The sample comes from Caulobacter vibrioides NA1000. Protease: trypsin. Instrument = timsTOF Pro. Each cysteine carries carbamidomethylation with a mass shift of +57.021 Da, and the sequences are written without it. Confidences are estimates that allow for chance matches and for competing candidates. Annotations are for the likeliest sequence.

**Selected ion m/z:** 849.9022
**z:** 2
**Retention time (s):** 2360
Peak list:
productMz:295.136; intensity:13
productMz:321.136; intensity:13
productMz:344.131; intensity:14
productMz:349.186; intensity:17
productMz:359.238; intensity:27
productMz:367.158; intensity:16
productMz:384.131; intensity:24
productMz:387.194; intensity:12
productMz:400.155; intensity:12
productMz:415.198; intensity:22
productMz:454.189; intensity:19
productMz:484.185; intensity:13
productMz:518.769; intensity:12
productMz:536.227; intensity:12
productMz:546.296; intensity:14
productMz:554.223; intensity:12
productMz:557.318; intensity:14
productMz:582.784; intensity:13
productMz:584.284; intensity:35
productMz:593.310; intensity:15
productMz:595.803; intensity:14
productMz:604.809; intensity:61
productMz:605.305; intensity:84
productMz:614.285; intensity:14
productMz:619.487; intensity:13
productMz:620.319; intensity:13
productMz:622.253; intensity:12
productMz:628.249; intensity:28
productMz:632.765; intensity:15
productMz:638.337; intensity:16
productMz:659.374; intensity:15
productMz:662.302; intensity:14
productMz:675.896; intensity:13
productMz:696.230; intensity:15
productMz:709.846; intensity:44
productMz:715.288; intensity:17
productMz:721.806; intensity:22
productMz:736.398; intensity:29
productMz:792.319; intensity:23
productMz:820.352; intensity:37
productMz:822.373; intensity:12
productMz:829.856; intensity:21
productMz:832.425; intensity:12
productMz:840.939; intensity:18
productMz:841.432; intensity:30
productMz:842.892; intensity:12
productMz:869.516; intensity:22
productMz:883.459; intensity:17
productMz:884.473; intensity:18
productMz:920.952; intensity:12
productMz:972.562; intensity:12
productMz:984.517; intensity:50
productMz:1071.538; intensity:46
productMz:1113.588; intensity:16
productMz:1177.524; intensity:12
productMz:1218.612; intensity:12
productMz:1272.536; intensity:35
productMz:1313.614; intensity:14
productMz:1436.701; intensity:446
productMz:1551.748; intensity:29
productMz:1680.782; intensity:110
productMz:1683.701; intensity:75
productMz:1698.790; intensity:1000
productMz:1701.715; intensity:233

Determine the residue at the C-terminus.
Arginine, i.e. R.

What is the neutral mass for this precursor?
The neutral mass is 1697.790 Da, from (m/z − 1.00728) × 2.

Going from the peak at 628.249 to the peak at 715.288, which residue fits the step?
Measured gap 87.039 versus residue mass 87.032: a match to serine (S).

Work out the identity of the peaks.
359.238 [y3 +AIR], 736.398 [y6 +VYD], 883.459 [y7 +F], 984.517 [y8 +T], 1071.538 [y9 +S], 604.809 [y10++ +H], 1436.701 [y12 +PM], 1551.748 [y13 +D], 628.249 [b5], 715.288 [b6 +S], 595.803 [y10-H2O++], 709.846 [y12-H2O++], 1698.790 [precursor], 605.305 [y10++ isotope]

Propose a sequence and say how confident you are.
  FDPMHSTFVYDAIR | firm, 99%